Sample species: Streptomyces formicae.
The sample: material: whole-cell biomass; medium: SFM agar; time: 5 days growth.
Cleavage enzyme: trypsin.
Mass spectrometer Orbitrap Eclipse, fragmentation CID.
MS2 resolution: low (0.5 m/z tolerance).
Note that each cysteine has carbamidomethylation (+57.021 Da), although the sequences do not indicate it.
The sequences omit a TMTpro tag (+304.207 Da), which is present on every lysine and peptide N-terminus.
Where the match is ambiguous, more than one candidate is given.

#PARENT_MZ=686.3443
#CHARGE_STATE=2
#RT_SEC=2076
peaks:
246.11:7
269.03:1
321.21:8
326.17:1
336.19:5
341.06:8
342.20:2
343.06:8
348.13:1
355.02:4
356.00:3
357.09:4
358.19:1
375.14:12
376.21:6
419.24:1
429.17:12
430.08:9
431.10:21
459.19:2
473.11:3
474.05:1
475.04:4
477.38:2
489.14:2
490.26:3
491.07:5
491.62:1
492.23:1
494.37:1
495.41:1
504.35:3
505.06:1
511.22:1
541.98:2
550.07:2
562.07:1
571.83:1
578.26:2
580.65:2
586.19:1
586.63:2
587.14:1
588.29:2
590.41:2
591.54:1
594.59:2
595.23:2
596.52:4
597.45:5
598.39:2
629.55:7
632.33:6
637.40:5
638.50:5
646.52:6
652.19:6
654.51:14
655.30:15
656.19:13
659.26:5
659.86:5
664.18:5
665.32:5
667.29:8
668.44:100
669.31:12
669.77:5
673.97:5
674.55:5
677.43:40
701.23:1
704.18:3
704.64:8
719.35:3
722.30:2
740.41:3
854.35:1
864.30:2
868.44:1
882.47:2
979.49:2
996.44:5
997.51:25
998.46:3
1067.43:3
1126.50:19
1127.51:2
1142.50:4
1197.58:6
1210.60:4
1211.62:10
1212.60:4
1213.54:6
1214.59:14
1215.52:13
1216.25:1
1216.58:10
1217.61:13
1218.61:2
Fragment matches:
677.43 → precursor-H2O++
997.51 → b6
1126.50 → b7
375.14 → y3
246.11 → y2
1197.58 → b8
632.33 → b3
376.21 → b1
996.44 → y8
357.09 → y3-H2O
490.26 → y4
740.41 → y6
719.35 → b4
473.11 → y4-NH3
998.46 → b6 iso1
504.35 → b2
722.30 → y6-H2O
979.49 → b6-H2O
1127.51 → b7 iso1
Top hit: AQQSYDEAR
Probability correct: 99%
Runners-up: none close
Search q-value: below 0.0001
Organism: Streptomyces formicae
Precursor neutral mass: 1370.674 Da